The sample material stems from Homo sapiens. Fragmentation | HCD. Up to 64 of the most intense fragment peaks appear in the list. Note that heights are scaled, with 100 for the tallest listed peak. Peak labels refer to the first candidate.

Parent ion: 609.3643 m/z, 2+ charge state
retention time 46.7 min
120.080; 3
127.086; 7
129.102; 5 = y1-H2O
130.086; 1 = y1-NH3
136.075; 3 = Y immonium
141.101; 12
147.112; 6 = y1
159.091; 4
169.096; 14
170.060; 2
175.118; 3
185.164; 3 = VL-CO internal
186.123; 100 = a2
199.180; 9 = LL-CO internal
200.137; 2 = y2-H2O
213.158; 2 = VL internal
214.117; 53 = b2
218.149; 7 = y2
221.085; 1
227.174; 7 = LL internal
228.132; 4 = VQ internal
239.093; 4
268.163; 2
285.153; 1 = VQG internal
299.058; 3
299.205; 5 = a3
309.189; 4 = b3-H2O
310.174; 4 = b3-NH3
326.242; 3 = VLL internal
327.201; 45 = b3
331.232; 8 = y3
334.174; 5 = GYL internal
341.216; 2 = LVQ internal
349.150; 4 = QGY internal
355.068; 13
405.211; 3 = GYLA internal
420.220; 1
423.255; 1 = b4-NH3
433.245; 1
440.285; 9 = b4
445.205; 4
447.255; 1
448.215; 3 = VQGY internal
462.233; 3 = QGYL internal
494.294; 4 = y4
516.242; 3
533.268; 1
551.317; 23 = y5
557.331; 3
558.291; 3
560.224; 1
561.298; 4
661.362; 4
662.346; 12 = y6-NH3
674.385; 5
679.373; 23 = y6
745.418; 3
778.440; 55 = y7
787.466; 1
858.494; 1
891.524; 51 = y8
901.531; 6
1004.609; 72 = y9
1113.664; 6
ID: NVLLVQGYLAK (prob. 0.99)
Modifications: none | Calculated mass: 1216.7180 Da | Intensity explained: 82% | Protein match: m7GpppN-mRNA hydrolase (DCP2, Q8IU60)